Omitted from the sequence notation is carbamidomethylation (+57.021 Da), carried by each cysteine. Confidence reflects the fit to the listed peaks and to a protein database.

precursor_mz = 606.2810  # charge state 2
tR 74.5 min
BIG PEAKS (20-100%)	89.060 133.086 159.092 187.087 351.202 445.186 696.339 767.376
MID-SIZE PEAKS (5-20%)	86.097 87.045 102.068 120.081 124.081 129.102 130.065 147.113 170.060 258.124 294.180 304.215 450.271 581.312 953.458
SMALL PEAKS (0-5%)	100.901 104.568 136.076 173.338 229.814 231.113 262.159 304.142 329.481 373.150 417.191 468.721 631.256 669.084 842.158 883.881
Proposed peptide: [Gln->pyro-Glu]-QFWADMVGFK [0.99]
PTMs: cyclisation to pyroglutamate on the N-terminus
Elemental formula: C59H78N12O14S
Intensity explained: 64%
Taxon: Synechocystis sp.
Neutral mass: 1210.547 Da
Order not shown by the fragments: Q1-F2
Fragment assignments: y1 at 147.113, y2 at 294.180, y3 at 351.202, y4 at 450.271, y5 at 581.312, y6 at 696.339, y7 at 767.376, y8 at 953.458, b3 at 445.186, b5 at 631.256, y1-18 at 129.102, y8-17^2 at 468.721, a2 at 231.113, a3 at 417.191, WA internal at 258.124, WAD internal at 373.150, immonium F at 120.081, immonium W at 159.092

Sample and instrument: Derived from Synechocystis sp. PCC 6803 substr. GT-I. The sample: strain: PCC 6803 substrain GT-I; material: cells; medium: BG-11; setting: turbidostat photobioreactor, artificial day-night light regime, 7% CO2. Digested with trypsin. MS2 spectra: HCD, acquired on Q Exactive HF.